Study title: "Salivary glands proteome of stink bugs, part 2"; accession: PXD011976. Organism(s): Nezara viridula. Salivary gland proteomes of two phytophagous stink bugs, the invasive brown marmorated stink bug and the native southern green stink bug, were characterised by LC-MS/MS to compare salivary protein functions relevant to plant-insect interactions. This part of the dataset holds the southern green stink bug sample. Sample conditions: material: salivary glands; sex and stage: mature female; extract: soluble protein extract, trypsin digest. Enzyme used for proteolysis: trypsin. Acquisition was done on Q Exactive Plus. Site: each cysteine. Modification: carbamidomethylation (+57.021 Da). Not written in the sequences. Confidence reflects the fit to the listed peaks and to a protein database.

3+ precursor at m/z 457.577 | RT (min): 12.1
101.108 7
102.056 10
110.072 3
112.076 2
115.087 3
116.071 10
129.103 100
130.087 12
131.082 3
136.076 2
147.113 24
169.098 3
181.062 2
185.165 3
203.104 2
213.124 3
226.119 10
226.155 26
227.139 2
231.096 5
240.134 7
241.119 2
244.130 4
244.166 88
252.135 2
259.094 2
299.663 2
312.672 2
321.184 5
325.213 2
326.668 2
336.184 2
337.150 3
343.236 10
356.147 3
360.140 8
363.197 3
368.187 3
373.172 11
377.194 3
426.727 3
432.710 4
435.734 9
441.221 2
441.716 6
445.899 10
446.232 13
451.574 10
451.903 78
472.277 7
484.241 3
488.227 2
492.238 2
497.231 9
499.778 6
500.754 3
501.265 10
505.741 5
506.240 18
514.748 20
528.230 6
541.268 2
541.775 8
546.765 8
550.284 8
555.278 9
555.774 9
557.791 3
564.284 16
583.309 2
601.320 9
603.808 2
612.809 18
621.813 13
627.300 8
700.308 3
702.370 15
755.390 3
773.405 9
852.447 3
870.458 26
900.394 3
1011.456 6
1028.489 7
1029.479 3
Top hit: KEDKPATEEVPK (secure, 99%)
Modified residues: none
Theoretical neutral mass: 1369.7089 Da
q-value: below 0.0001
Source protein: Tr-type G domain-containing protein (NEZAVI_LOCUS9804, A0A9P0HEW7)
Position in protein: 523-534
Neutral mass: 1369.709 Da
Residues the ladder does not order: E2-D3
Fragment annotation:
101.108 → a1+
102.056 → imm(E)
129.103 → y1-H2O+
130.087 → y1-NH3+
147.113 → y1+
169.098 → PA internal
203.104 → TE-CO internal
226.155 → y2-H2O+
227.139 → y2-NH3+
231.096 → TE internal
240.134 → b2-H2O+
241.119 → b2-NH3+
244.130 → DK internal
244.166 → y2+
259.094 → EE internal
299.663 → b5++
326.668 → b6-NH3++
343.236 → y3+
356.147 → b3-NH3+
360.140 → TEE internal
373.172 → b3+
377.194 → b7-NH3++
426.727 → y8-H2O++
435.734 → y8++
441.221 → b8-H2O++
441.716 → b8-NH3++
451.574 → p-H2O+++
451.903 → p-NH3+++
472.277 → y4+
484.241 → b4-NH3+
499.778 → y9++
501.265 → b4+
505.741 → b9-H2O++
506.240 → b9-NH3++
514.748 → b9++
528.230 → PATEE internal
555.278 → b10-H2O++
555.774 → b10-NH3++
564.284 → b10++
583.309 → y5-H2O+
601.320 → y5+
603.808 → b11-H2O++
612.809 → b11++
621.813 → y11++
627.300 → PATEEV internal
702.370 → y6+
755.390 → y7-H2O+
773.405 → y7+
852.447 → y8-H2O+
870.458 → y8+
1011.456 → b9-NH3+
1028.489 → b9+